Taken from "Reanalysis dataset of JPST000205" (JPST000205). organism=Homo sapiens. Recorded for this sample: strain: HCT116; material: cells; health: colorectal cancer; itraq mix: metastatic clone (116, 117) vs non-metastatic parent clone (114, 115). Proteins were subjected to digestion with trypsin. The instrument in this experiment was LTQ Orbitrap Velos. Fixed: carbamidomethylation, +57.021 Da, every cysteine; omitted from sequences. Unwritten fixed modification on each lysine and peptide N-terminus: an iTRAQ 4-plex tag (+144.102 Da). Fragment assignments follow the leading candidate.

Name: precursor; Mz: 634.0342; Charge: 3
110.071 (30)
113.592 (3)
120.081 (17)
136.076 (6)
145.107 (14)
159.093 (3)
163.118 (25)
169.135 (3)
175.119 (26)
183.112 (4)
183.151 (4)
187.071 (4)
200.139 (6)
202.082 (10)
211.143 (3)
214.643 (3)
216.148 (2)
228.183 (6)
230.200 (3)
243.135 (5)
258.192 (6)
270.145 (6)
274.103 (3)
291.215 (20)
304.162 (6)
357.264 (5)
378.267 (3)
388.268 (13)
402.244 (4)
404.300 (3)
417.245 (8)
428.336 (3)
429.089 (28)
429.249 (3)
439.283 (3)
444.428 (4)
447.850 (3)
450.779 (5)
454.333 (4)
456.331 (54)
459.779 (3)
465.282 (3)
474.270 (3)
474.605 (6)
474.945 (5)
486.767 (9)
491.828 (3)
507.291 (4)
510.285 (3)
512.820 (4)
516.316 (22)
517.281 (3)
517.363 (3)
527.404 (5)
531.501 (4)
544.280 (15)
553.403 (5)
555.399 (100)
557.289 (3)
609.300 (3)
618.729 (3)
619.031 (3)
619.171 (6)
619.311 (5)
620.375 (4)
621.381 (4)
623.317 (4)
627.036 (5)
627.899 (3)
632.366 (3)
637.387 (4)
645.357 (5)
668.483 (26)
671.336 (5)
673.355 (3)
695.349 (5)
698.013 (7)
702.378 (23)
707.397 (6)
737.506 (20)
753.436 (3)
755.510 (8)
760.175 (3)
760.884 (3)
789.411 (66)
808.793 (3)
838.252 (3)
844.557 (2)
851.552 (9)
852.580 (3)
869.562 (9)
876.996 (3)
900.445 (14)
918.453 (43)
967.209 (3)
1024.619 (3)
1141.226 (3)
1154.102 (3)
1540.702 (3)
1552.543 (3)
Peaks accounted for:
mz,ion
175.119,y1
304.162,y2
417.245,y3
516.316,y4
645.357,y5
702.378,y6
789.411,y7
918.453,y8
673.355,y12(2+)
258.192,b1
357.264,b2
456.331,b3
555.399,b4
668.483,b5
755.510,b6
869.562,b7
900.445,y8-H2O
737.506,b6-H2O
851.552,b7-H2O
230.200,a1
428.336,a3
527.404,a4
187.071,int GE
202.082,int SN
243.135,int IE
274.103,int ESG
ID: LVVVISNIESGEVLER
Certainty: secure
Alternative assignments: none found
Precursor error: +0.5 ppm
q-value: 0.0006
Source protein: Mitotic spindle assembly checkpoint protein MAD2A (MAD2L1, Q13257)
Organism: Homo sapiens
Order not fixed by the main ion series: none